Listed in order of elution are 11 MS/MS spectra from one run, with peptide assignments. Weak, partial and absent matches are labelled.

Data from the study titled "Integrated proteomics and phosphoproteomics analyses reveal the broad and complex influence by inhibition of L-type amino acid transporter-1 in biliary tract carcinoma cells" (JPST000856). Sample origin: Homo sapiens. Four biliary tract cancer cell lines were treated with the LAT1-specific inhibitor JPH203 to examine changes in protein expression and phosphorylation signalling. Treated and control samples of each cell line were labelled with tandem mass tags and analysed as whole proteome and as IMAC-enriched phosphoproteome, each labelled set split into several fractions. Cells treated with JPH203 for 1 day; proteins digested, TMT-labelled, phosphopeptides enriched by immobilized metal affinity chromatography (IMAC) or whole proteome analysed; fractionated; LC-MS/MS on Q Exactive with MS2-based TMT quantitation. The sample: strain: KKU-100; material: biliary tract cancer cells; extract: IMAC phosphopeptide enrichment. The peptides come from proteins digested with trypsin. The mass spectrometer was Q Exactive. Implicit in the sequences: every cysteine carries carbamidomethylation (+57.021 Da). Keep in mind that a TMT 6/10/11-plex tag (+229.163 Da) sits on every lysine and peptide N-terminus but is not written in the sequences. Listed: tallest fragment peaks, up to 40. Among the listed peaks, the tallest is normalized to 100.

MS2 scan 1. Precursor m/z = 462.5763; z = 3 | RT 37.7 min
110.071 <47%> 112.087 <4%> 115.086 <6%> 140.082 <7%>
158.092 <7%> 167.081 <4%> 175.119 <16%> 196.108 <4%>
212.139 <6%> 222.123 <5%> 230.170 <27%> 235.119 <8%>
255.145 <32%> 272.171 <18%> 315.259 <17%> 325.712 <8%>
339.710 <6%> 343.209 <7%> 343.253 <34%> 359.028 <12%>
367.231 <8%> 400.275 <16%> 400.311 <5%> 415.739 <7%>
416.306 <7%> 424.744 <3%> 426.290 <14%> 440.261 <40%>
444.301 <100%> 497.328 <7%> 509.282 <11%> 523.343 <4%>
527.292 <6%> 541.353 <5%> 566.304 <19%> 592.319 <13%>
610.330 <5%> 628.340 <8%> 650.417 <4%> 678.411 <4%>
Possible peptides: {"ITPHT(ph)SPAPR": "85%", "ITPHTS(ph)PAPR": "10%"}
These differ only in where the modification sits.
Calculated monoisotopic mass: 1384.7067 Da | Organism: Homo sapiens | Precursor neutral mass: 1384.707 Da
Annotated peaks, assuming the first: y1 at 175.119, y2 at 272.171, y3 at 343.209, y4 at 440.261, y5 at 527.292, b1 at 343.253, b2 at 444.301, b3 at 541.353, b4 at 678.411, b4²⁺ at 339.710, y1-NH3 at 158.092, y2-NH3 at 255.145, y5-H2O at 509.282, y6-H3PO4 at 610.330, b2-H2O at 426.290, b3-H2O at 523.343, b6-H3PO4²⁺ at 424.744, a1 at 315.259, a2 at 416.306, a4 at 650.417, internal PH at 235.119, imm. H at 110.071, imm. R-NH3 at 112.087, intact tag at 230.170

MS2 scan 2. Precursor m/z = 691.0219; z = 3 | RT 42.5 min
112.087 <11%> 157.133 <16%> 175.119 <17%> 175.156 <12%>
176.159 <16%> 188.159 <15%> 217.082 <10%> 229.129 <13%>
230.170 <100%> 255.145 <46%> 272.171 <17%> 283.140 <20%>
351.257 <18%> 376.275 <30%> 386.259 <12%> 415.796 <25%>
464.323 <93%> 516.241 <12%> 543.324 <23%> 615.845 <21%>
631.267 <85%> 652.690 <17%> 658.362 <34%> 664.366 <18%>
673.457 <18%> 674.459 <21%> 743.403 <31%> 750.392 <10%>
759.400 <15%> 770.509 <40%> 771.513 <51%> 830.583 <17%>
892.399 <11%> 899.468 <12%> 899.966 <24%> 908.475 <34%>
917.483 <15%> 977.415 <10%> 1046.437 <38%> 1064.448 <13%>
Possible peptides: {"KRS(ph)SSEDAESLAPR": "35%", "KRSSS(ph)EDAESLAPR": "35%", "KRSS(ph)SEDAESLAPR": "20%"}
These differ only in where the modification sits.
Organism: Homo sapiens | Precursor neutral mass: 2070.044 Da
Annotated peaks, assuming the first: y1 at 175.119, y2 at 272.171, y5 at 543.324, y7 at 743.403, y2-NH3 at 255.145, b7-H3PO4²⁺ at 615.845, b10-H3PO4²⁺ at 759.400, precursor-H3PO4³⁺ at 658.362, imm. R-NH3 at 112.087, intact tag at 230.170

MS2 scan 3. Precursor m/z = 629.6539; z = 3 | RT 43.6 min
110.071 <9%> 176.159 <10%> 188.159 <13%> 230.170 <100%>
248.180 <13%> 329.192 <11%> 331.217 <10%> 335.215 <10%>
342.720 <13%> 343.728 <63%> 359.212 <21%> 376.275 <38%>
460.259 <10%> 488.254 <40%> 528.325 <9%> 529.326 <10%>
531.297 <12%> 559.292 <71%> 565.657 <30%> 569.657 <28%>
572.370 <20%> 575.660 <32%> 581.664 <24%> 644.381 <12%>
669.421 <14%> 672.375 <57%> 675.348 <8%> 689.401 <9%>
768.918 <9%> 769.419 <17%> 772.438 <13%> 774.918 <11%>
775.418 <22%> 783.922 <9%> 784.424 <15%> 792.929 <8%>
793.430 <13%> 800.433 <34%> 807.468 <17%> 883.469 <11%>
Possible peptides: {"EEALQM(ox)SS(ph)PGRK": "70%", "EEALQM(ox)S(ph)SPGRK": "25%"}
These differ only in where the modification sits.
Organism: Homo sapiens | Precursor neutral mass: 1885.940 Da
Annotated peaks, assuming the first: y1 at 376.275, y4²⁺ at 343.728, b1 at 359.212, b2 at 488.254, b3 at 559.292, b4 at 672.375, b5 at 800.433, y3-NH3 at 572.370, y4-NH3 at 669.421, y4-NH3²⁺ at 335.215, b6-CH4SO at 883.469, a1 at 331.217, a2 at 460.259, a3 at 531.297, a4 at 644.381, a5 at 772.438, intact tag at 230.170

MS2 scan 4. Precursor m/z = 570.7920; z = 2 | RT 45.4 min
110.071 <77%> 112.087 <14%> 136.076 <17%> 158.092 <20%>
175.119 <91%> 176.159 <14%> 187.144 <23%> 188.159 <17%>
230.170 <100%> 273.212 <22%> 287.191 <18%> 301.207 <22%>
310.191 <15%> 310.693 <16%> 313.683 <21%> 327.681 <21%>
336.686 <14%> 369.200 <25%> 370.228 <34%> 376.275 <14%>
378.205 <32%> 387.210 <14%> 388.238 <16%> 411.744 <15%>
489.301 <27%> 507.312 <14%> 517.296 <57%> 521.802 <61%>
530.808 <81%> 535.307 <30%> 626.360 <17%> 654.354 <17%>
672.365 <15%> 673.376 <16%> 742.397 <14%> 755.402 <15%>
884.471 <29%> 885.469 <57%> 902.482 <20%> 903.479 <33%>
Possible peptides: {"ASFHT(ph)IR": "70%", "AS(ph)FHTIR": "30%"}
These differ only in where the modification sits.
Organism: Homo sapiens | Precursor neutral mass: 1139.569 Da
Annotated peaks, assuming the first: y1 at 175.119, b1 at 301.207, b2 at 388.238, b3 at 535.307, b4 at 672.365, b4²⁺ at 336.686, y1-NH3 at 158.092, y6-H3PO4 at 742.397, b2-H2O at 370.228, b3-H2O at 517.296, b4-H2O at 654.354, b4-H2O²⁺ at 327.681, b5-H3PO4 at 755.402, b5-H3PO4²⁺ at 378.205, a1 at 273.212, a3 at 507.312, precursor-H3PO4²⁺ at 521.802, imm. H at 110.071, imm. R-NH3 at 112.087, intact tag at 230.170

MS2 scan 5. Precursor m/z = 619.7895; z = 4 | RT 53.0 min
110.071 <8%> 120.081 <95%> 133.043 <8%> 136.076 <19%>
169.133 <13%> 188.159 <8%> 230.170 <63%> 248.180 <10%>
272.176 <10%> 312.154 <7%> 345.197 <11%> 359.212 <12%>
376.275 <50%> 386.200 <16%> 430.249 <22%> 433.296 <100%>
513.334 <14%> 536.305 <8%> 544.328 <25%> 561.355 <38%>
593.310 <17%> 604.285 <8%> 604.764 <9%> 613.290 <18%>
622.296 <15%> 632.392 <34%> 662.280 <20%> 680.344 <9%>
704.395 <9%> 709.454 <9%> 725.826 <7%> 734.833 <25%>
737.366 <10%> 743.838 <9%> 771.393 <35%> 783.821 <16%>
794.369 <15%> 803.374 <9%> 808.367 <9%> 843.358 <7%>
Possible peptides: {"DGGRSS(ph)PGGQDEGGFMAQGK": "80%", "DGGRS(ph)SPGGQDEGGFMAQGK": "20%"}
These differ only in where the modification sits.
Organism: Homo sapiens | Precursor neutral mass: 2475.129 Da
Annotated peaks, assuming the first: y1 at 376.275, y2 at 433.296, y3 at 561.355, y4 at 632.392, b1 at 345.197, b10²⁺ at 604.764, b11²⁺ at 662.280, b14²⁺ at 783.821, y3-NH3 at 544.328, b6-H3PO4 at 771.393, b6-H3PO4²⁺ at 386.200, b11-H3PO4²⁺ at 613.290, b14-H3PO4²⁺ at 734.833, b15-H3PO4²⁺ at 808.367, imm. F at 120.081, intact tag at 230.170

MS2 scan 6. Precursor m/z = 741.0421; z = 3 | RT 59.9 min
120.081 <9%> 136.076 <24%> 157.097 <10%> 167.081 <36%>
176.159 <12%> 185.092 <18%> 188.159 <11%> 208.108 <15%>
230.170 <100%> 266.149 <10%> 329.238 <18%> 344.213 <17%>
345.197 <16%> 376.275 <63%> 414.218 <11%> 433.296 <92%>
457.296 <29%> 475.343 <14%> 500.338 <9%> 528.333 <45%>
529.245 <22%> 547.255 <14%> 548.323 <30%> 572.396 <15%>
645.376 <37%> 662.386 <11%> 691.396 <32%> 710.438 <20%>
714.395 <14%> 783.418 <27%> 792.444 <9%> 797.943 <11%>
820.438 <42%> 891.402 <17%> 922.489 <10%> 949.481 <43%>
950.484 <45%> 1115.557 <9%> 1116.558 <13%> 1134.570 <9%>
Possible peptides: {"DS(ph)DGVDGFEAEGKK": "90%"}
Calculated monoisotopic mass: 2220.0920 Da | Organism: Homo sapiens | Precursor neutral mass: 2220.104 Da
Annotated peaks: y1 at 376.275, y8²⁺ at 662.386, y11²⁺ at 797.943, b1 at 345.197, b2-H3PO4 at 414.218, b3-H3PO4 at 529.245, imm. F at 120.081, intact tag at 230.170

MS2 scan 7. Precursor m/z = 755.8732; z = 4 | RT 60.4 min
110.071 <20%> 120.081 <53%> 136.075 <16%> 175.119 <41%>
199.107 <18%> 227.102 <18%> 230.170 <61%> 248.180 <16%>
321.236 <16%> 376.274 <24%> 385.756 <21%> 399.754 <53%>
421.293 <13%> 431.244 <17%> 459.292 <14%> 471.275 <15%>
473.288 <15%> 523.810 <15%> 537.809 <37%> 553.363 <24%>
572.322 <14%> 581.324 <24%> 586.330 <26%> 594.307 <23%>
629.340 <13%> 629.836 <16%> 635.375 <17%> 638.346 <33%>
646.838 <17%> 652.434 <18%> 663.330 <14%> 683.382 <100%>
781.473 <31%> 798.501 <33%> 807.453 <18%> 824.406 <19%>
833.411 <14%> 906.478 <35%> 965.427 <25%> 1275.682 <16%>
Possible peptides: {"RALVEFESNPEETREPGS(ph)PPSVQR": "90%"}
Calculated monoisotopic mass: 3019.4603 Da | Organism: Homo sapiens | Precursor neutral mass: 3019.464 Da
Annotated peaks: y1 at 175.119, y5 at 586.330, y6 at 683.382, b5 at 798.501, b5²⁺ at 399.754, b6²⁺ at 473.288, b7²⁺ at 537.809, b8²⁺ at 581.324, b9 at 1275.682, b9²⁺ at 638.346, y9-H3PO4 at 906.478, y12-H3PO4²⁺ at 646.838, y15-H3PO4²⁺ at 824.406, y17-NH3²⁺ at 965.427, b3-NH3 at 553.363, b4-NH3 at 652.434, b5-NH3 at 781.473, b8-H2O²⁺ at 572.322, b9-H2O²⁺ at 629.340, b9-NH3²⁺ at 629.836, internal PE-CO at 199.107, internal PE at 227.102, imm. F at 120.081, intact tag at 230.170

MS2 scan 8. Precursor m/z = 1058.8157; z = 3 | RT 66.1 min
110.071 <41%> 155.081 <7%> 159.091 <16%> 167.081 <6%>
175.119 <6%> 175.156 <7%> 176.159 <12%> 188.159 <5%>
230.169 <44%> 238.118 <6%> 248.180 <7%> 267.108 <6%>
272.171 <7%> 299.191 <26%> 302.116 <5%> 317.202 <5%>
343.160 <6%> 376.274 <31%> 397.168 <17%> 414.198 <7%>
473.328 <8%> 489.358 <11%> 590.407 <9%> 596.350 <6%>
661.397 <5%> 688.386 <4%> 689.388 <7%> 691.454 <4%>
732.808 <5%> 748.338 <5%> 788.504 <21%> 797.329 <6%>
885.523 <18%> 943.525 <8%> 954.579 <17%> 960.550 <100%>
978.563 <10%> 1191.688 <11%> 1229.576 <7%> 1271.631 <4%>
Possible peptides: {"S(ph)PGSGSQSSGWHEVEPGM(ox)PS(ph)PTTLK": "85%", "other": "15%"}
Calculated monoisotopic mass: 3173.4184 Da | Organism: Homo sapiens | Precursor neutral mass: 3173.425 Da
Annotated peaks: y1 at 376.274, y2 at 489.358, y3 at 590.407, y4 at 691.454, y5 at 788.504, b1 at 397.168, b12²⁺ at 732.808, b13²⁺ at 797.329, y7-H3PO4 at 954.579, b11-H3PO4 at 1229.576, b13-H3PO4²⁺ at 748.338, internal PGM(ox) at 302.116, imm. H at 110.071, imm. W at 159.091, intact tag at 230.169

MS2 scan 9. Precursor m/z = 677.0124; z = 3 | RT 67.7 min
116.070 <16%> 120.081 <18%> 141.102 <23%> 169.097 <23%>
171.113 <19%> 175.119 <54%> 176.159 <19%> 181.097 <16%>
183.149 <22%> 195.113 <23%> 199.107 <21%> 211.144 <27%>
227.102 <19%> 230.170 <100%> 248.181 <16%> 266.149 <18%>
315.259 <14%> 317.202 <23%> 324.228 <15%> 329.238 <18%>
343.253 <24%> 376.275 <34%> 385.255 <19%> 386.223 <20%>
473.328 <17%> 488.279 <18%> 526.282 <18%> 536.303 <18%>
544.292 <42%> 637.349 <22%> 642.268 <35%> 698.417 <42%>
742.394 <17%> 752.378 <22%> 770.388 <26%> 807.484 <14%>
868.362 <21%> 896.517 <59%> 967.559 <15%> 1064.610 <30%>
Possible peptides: {"SS(ph)TGPEPPAPTPLLAER": "70%", "SST(ph)GPEPPAPTPLLAER": "25%"}
These differ only in where the modification sits.
Organism: Homo sapiens | Precursor neutral mass: 2028.015 Da
Annotated peaks, assuming the first: y1 at 175.119, y4 at 488.279, y6 at 698.417, y8 at 896.517, y9 at 967.559, y10 at 1064.610, b1 at 317.202, b4 at 642.268, b6 at 868.362, y12-NH3²⁺ at 637.349, b2-H3PO4 at 386.223, b4-H3PO4 at 544.292, b6-H3PO4 at 770.388, internal PA-CO at 141.102, internal PA at 169.097, internal PT-CO at 171.113, internal PT-H2O at 181.097, internal PL-CO at 183.149, internal PP at 195.113, internal PT at 199.107, internal PL at 211.144, internal PE at 227.102, internal PPA at 266.149, internal PLL at 324.228, intact tag at 230.170

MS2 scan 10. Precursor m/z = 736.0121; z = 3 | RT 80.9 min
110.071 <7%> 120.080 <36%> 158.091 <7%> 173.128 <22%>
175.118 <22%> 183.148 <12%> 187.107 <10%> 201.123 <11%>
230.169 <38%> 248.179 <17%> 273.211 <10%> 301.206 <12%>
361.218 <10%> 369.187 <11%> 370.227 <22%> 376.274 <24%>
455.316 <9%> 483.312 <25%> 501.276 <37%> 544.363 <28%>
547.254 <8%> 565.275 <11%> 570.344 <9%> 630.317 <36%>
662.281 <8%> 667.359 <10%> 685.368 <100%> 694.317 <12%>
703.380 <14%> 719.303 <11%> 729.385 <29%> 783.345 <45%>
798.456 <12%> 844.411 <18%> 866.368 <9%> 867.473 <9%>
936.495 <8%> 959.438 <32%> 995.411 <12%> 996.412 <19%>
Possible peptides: {"AS(ph)LSDLSSLDDVEGM(ox)SVR": "95%"}
Calculated monoisotopic mass: 2205.0075 Da | Organism: Homo sapiens | Precursor neutral mass: 2205.014 Da
Annotated peaks: y1 at 175.118, y3 at 361.218, y5 at 565.275, y6 at 694.317, b1 at 301.206, b5 at 783.345, y1-NH3 at 158.091, y5-CH4SO at 501.276, y6-CH4SO at 630.317, y7-CH4SO at 729.385, y8-CH4SO at 844.411, y9-CH4SO at 959.438, b2-H3PO4 at 370.227, b3-H3PO4 at 483.312, b4-H3PO4 at 570.344, b5-H3PO4 at 685.368, b6-H3PO4 at 798.456, a1 at 273.211, intact tag at 230.169

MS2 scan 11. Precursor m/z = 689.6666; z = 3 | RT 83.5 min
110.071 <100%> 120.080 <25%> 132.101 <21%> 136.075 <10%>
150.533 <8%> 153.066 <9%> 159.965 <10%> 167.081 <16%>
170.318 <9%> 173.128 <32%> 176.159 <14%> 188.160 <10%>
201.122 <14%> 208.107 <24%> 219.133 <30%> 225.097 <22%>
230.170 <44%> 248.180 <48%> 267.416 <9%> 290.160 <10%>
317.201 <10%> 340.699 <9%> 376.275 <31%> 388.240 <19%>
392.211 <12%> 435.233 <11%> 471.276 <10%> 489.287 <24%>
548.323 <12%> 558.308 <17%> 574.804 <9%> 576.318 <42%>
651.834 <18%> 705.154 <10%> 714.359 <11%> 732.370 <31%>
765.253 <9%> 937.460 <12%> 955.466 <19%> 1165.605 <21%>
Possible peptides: {"SATSSS(ph)PGSPLHSLETSL": "50%", "SATSSSPGS(ph)PLHSLETSL": "20%", "SATSS(ph)SPGSPLHSLETSL": "15%", "other": "15%"}
These differ only in where the modification sits.
Precursor neutral mass: 2065.978 Da
Annotated peaks, assuming the first: y1 at 132.101, y2 at 219.133, b1 at 317.201, b2 at 388.240, b3 at 489.287, b4 at 576.318, y2-H2O at 201.122, b3-H2O at 471.276, b4-H2O at 558.308, b6-H3PO4 at 732.370, a4 at 548.323, internal SPLH at 435.233, imm. H at 110.071, intact tag at 230.170